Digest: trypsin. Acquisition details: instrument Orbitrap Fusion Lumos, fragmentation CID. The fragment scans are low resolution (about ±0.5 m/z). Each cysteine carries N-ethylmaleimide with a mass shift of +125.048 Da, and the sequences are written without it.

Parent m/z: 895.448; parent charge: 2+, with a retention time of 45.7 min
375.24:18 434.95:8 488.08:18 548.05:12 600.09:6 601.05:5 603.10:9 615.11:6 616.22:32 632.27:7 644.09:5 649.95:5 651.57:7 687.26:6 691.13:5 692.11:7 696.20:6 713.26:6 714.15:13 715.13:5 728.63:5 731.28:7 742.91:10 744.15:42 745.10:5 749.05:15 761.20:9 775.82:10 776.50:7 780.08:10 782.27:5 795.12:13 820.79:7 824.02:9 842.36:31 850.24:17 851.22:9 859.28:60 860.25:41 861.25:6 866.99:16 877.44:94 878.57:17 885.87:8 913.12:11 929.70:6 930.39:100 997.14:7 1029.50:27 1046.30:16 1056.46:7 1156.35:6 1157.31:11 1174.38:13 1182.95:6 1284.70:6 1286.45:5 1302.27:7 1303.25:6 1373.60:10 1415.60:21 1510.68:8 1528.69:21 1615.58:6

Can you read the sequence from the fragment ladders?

Precursor m/z 895.448 at 2+ works out to 1788.881 Da neutral mass.

y series read C-terminus first; origin at water plus a proton (19.018):
y(n) 375.24: +356.22 = a gap that may be C(+125.05) + K/Q (this step gives no order)
y(n) 488.08: +112.84 = L/I
y(n) 616.22: +128.14 = K/Q
y(n) 687.26: +71.04 = A
y(n) 744.15: +56.89 = G
y(n) 859.28: +115.13 = D
y(n) 930.39: +71.11 = A
y(n) 1029.50: +99.11 = V
y(n) 1286.45: +256.95 = a gap that may be A + W, or E + K/Q, or R + T (this step gives no order)
y(n) 1373.60: +87.15 = S
Beyond the last y ion, up to the whole peptide (MH+): 416.29 = a gap, not read here

The b series goes from the N-terminus, and its starting value is a proton (1.007):
b(n) 761.20: +760.19 = a gap, not read here
b(n) 1046.30: +285.10 = a gap that may be C(+125.05) + G, or E + R, or V + W (this step gives no order)
b(n) 1174.38: +128.08 = a gap that may be K/Q, or A + G (this step gives no order)
b(n) 1302.27: +127.89 = K/Q
b(n) 1415.60: +113.33 = L/I
b(n) 1528.69: +113.09 = L/I
b(n) 1615.58: +86.89 = S
Gap between the last b ion and the whole peptide (MH+, less water): 156.30 = R

The steps fix {416.29}S{256.95}VADGA(K/Q)LLSR, where a mass stands for residues that they leave open. Any L could be I.

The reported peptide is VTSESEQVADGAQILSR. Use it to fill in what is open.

416.29 = VTSE (calculated 416.191)
256.95 = EQ (calculated 257.101)
Total: 1788.885 Da calculated, 1788.881 Da from the precursor.

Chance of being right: 99%
Peaks accounted for:
375.24,y(3)
488.08,y(4)
615.11,b(6)-H2O
616.22,y(5)
687.26,y(6)
742.91,y(14)-H2O^2 or b(7)-H2O
744.15,y(7)
745.10,y(7) isotope
761.20,b(7)
795.12,y(15)^2
842.36,b(8)-H2O or y(8)-NH3
859.28,y(8)
930.39,y(9)
1029.50,y(10)
1046.30,b(10)
1156.35,b(12)-H2O
1157.31,y(11) or b(12)-NH3
1174.38,b(12)
1286.45,y(12)
1302.27,b(13)
1303.25,b(13) isotope
1373.60,y(13)
1415.60,b(14)
1510.68,b(15)-H2O
1528.69,b(15)
1615.58,b(16)